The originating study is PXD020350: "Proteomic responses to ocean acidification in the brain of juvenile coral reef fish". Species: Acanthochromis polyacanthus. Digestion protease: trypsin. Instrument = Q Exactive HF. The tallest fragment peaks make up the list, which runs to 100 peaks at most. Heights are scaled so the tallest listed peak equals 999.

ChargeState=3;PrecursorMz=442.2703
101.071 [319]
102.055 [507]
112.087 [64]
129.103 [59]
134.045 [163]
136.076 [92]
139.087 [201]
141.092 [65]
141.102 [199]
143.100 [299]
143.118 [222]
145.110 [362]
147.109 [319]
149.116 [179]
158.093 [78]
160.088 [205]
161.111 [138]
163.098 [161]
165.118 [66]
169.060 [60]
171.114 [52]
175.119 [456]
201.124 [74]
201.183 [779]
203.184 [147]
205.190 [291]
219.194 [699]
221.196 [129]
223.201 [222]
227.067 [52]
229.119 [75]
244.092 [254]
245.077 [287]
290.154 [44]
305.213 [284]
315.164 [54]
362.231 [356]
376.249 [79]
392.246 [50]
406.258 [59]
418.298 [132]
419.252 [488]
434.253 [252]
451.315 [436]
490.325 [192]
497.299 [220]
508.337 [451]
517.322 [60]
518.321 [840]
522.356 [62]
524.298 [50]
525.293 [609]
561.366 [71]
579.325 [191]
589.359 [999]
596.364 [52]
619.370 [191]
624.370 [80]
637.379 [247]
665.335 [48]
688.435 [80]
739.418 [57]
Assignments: {"451.32": "y1 +K(+304.21)", "508.34": "y2 +G", "637.38": "y3 +E", "362.23": "b1 +(+304.21)-G", "419.25": "b2 +G", "518.32": "b3 +V", "589.36": "b4 +A", "688.44": "b5 +V", "619.37": "y3-H2O", "490.33": "a3", "561.37": "a4", "102.06": "imm(E)", "305.21": "cleaved tag"}
First choice: (+304.21)-GGVAVEGK(+304.21)
Estimated probability: 0.99
Mods: an iTRAQ 8-plex tag on the N-terminus and an iTRAQ 8-plex tag on K8
Molecular formula: C44[13C]14H101N15[15N]2O17
Calculated monoisotopic mass: 1323.7972 Da
Mass error: -6.1 ppm
Explained intensity: 37%
Bond coverage: 7 of 7
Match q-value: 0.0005
Protein's organism: Acanthochromis polyacanthus
Precursor neutral mass: 1323.789 Da
Order taken from the database: none